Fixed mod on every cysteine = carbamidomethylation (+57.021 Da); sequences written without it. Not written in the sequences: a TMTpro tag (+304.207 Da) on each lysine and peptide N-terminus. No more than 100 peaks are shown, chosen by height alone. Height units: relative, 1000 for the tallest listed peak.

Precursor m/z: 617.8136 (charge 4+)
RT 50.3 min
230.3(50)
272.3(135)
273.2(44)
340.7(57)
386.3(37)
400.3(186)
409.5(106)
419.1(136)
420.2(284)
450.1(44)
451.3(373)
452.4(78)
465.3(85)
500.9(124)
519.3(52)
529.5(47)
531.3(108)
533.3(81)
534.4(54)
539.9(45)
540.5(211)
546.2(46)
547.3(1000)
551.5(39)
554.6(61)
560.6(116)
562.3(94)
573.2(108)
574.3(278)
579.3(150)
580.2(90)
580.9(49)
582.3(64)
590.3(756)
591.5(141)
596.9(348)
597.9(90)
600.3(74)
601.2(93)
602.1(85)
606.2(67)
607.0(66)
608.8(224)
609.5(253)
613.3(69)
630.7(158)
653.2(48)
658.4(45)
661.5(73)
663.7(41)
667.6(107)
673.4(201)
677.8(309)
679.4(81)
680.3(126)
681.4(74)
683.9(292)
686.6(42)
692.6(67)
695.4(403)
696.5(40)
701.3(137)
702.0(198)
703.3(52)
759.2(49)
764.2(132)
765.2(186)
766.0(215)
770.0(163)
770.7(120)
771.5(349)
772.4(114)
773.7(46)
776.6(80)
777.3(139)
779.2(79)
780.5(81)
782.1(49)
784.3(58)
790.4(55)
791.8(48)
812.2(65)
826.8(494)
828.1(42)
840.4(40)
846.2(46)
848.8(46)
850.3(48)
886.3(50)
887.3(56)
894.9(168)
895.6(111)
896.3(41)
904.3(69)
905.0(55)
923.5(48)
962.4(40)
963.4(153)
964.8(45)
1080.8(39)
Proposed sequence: DIQENYGQDYVHTQK, carrying a sodium ion in place of a proton (+21.982 Da) at an undetermined site 0.90
Source protein: Estradiol 17-beta-dehydrogenase 2 (Hsd17b2, P51658); Species: Mus musculus
Fragment matches: 420.2 -> b1, 451.3 -> y1, 452.4 -> y1 iso1, 533.3 -> b2, 540.5 -> y6²⁺, 560.6 -> y11³⁺, 562.3 -> y2-NH3, 579.3 -> y2, 608.8 -> y7²⁺, 661.5 -> b3, 680.3 -> y3, 681.4 -> y3 iso1, 683.9 -> y14³⁺, 695.4 -> b9²⁺, 701.3 -> y9²⁺, 777.3 -> b10²⁺, 790.4 -> b4, 826.8 -> b11²⁺, 894.9 -> b12²⁺

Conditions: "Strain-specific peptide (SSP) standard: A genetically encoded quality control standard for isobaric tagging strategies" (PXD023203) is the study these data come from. The biological source of the sample is Mus musculus. Experimental condition: material: liver; mixed channels: liver from 8 mouse strains (129S1/SvImJ, A/J, C57BL/6J, CAST/EiJ, NOD/ShiLtJ, NZO/HlLtJ, PWK/PhJ, WSB/EiJ). The digestion used trypsin. Acquisition: CID on Orbitrap Eclipse. Fragment masses are of low resolution, good to about 0.5 m/z.